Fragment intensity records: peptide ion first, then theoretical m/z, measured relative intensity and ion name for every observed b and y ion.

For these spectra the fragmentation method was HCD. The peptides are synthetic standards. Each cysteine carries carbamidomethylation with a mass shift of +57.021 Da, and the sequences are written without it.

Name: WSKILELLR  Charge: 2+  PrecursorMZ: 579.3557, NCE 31
175.119 12 y(1)
274.119 12 b(2)
288.203 4 y(2)
378.753 2 y(6)^2+
401.287 13 y(3)
402.214 10 b(3)
442.800 38 y(7)^2+
486.316 22 y(8)^2+
515.298 18 b(4)
530.330 27 y(4)
628.382 3 b(5)
643.414 100 y(5)
756.498 97 y(6)
870.508 2 b(7)
884.593 37 y(7)
971.625 43 y(8)

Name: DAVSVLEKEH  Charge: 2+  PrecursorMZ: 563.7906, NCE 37
156.077 61 y(1)
187.071 100 b(2)
285.119 25 y(2)
286.140 30 b(3)
328.174 7 y(5)^2+
373.172 17 b(4)
377.708 7 y(6)^2+
413.214 40 y(3)
421.224 12 y(7)^2+
470.759 6 y(8)^2+
486.256 1 b(9)^2+
542.257 31 y(4)
655.341 55 y(5)
754.409 18 y(6)
841.441 49 y(7)
842.462 16 b(8)
940.510 5 y(8)
971.504 1 b(9)

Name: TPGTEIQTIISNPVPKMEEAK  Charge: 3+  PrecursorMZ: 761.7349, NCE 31
147.113 10 y(1)
199.108 10 b(2)
218.150 18 y(2)
256.129 4 b(3)
347.193 3 y(3)
416.715 10 y(7)^2+
486.219 3 b(5)
514.776 12 y(9)^2+
571.797 5 y(10)^2+
599.304 3 b(6)
607.276 4 y(5)
671.855 5 y(12)^2+
727.362 14 b(7)
828.410 21 b(8)
832.423 100 y(7)
931.492 3 y(8)
941.494 26 b(9)
1028.544 34 y(9)
1043.048 4 y(19)^2+
1142.587 9 y(10)
1229.620 12 y(11)
1342.703 5 y(12)

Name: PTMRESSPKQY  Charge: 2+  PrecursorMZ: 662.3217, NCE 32
182.081 17 y(1)
199.108 5 b(2)
310.140 21 y(2)
351.666 1 b(6)^2+
395.182 8 b(7)^2+
438.235 5 y(3)
443.708 9 b(8)^2+
486.249 5 b(4)
507.755 39 b(9)^2+
535.287 13 y(4)
563.271 47 y(9)^2+
571.785 100 b(10)^2+
613.795 2 y(10)^2+
615.292 5 b(5)
622.320 2 y(5)
702.324 9 b(6)
789.356 62 b(7)
994.495 2 y(8)
1014.504 75 b(9)
1125.536 3 y(9)
1226.583 2 y(10)

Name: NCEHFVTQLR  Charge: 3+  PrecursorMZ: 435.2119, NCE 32
175.119 37 y(1)
259.158 6 y(4)^2+
271.095 1 b(4)^2+
275.081 4 b(2)
288.203 33 y(2)
344.629 1 b(5)^2+
404.123 2 b(3)
416.262 50 y(3)
450.756 21 y(7)^2+
515.277 6 y(8)^2+
517.309 100 y(4)
541.182 10 b(4)
595.293 12 y(9)^2+
616.378 38 y(5)
763.446 41 y(6)
900.505 5 y(7)

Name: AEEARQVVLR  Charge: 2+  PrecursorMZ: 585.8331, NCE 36
175.119 81 y(1)
201.087 35 b(2)
288.203 13 y(2)
330.130 11 b(3)
343.167 6 b(6)^2+
385.753 5 y(6)^2+
387.271 15 y(3)
392.701 5 b(7)^2+
421.272 100 y(7)^2+
442.235 1 b(8)^2+
485.793 46 y(8)^2+
550.315 2 y(9)^2+
557.268 9 b(5)
614.398 32 y(5)
685.326 12 b(6)
784.395 27 b(7)
883.463 38 b(8)
996.547 30 b(9)

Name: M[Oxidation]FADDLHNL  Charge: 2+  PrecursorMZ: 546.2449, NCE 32
132.102 15 y(1)
246.145 25 y(2)
295.111 61 b(2)
366.148 25 b(3)
383.204 83 y(3)
423.676 7 b(7)^2+
480.698 6 b(8)^2+
496.288 37 y(4)
611.315 22 y(5)
726.342 59 y(6)
797.379 100 y(7)
944.447 26 y(8)

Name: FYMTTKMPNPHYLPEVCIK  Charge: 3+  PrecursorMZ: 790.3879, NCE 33
147.113 34 y(1)
260.197 20 y(2)
311.139 100 b(2)
420.228 32 y(3)
442.180 10 b(3)
511.273 3 y(8)^2+
519.296 17 y(4)
543.227 3 b(4)
579.802 5 y(9)^2+
628.329 21 y(10)^2+
648.339 12 y(5)
733.877 27 y(12)^2+
745.391 87 y(6)
756.344 8 b(12)^2+
799.397 12 y(13)^2+
858.475 39 y(7)
863.444 10 y(14)^2+
903.410 13 b(7)
913.968 4 y(15)^2+
964.492 10 y(16)^2+
1021.539 39 y(8)
1030.012 4 y(17)^2+
1114.506 14 b(9)
1158.598 5 y(9)
1255.650 14 y(10)
1466.746 13 y(12)

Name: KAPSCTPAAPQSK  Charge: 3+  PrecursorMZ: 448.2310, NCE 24
200.139 2 b(2)
230.132 6 y(4)^2+
234.145 3 y(2)
265.650 2 y(5)^2+
272.631 2 b(5)^2+
323.155 5 b(6)^2+
349.695 93 y(7)^2+
362.203 1 y(3)
371.681 3 b(7)^2+
384.224 5 b(4)
400.219 5 y(8)^2+
407.200 3 b(8)^2+
442.718 1 b(9)^2+
459.256 47 y(4)
530.293 25 y(5)
544.255 21 b(5)
572.277 2 y(11)^2+
601.330 25 y(6)
645.302 26 b(6)
698.383 100 y(7)
799.431 2 y(8)
813.392 6 b(8)
884.429 1 b(9)

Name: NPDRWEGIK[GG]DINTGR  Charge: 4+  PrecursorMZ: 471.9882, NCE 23
167.098 4 y(3)^2+
175.119 4 y(1)
212.103 3 b(2)
224.119 5 y(4)^2+
232.140 18 y(2)
280.661 11 y(5)^2+
333.188 55 y(3)
335.159 3 b(5)^2+
338.175 2 y(6)^2+
363.200 3 y(9)^3+
399.680 9 b(6)^2+
442.546 7 b(10)^3+
447.231 97 y(4)
468.241 13 y(11)^3+
515.786 8 y(8)^2+
518.255 3 b(12)^3+
520.274 6 y(12)^3+
544.296 42 y(9)^2+
558.617 25 y(13)^3+
560.315 13 y(5)
590.968 100 y(14)^3+
605.802 4 b(9)^2+
608.818 10 y(10)^2+
663.315 16 b(10)^2+
669.310 4 b(5)
675.342 16 y(6)
719.857 3 b(11)^2+
798.353 3 b(6)
855.374 4 b(7)
968.458 4 b(8)

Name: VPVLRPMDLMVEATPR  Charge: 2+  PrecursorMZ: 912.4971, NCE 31
175.119 10 y(1)
197.128 28 b(2)
272.172 21 y(2)
296.197 16 b(3)
373.219 5 y(3)
409.281 8 b(4)
444.257 49 y(4)
511.297 5 b(9)^2+
565.382 39 b(5)
573.299 7 y(5)
576.817 10 b(10)^2+
626.351 5 b(11)^2+
630.310 5 y(11)^2+
672.367 5 y(6)
690.873 10 b(12)^2+
708.360 7 y(12)^2+
726.391 2 b(13)^2+
764.902 5 y(13)^2+
776.915 3 b(14)^2+
793.475 2 b(7)
803.408 5 y(7)
814.437 3 y(14)^2+
862.963 5 y(15)^2+
908.502 100 b(8)
916.492 89 y(8)
1021.586 8 b(9)
1031.519 7 y(9)
1152.627 13 b(10)
1162.559 2 y(10)
1251.695 10 b(11)
1259.612 82 y(11)
1380.738 28 b(12)
1451.775 7 b(13)
1552.823 15 b(14)

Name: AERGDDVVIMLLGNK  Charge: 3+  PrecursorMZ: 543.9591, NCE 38
147.113 12 y(1)
201.087 1 b(2)
216.134 1 y(4)^2+
261.156 13 y(2)
318.177 35 y(3)
322.635 4 b(6)^2+
357.188 2 b(3)
372.170 1 b(7)^2+
421.704 2 b(8)^2+
431.261 32 y(4)
529.237 6 b(5)
544.345 37 y(5)
644.263 100 b(6)
675.386 32 y(6)
743.332 67 b(7)
788.470 22 y(7)
842.400 49 b(8)
887.538 3 y(8)
955.484 15 b(9)
1086.525 4 b(10)

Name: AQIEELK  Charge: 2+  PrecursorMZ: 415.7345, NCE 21
147.113 3 y(1)
200.103 55 b(2)
260.197 9 y(2)
313.187 4 b(3)
380.216 7 y(6)^2+
389.239 4 y(3)
442.230 1 b(4)
518.282 21 y(4)
571.272 2 b(5)
631.366 100 y(5)
759.425 3 y(6)

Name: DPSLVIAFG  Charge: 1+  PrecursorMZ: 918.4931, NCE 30
213.087 5 b(2)
223.108 8 y(2)
294.145 2 y(3)
300.119 25 b(3)
413.203 44 b(4)
512.271 100 b(5)
625.356 34 b(6)
696.393 24 b(7)
843.461 2 b(8)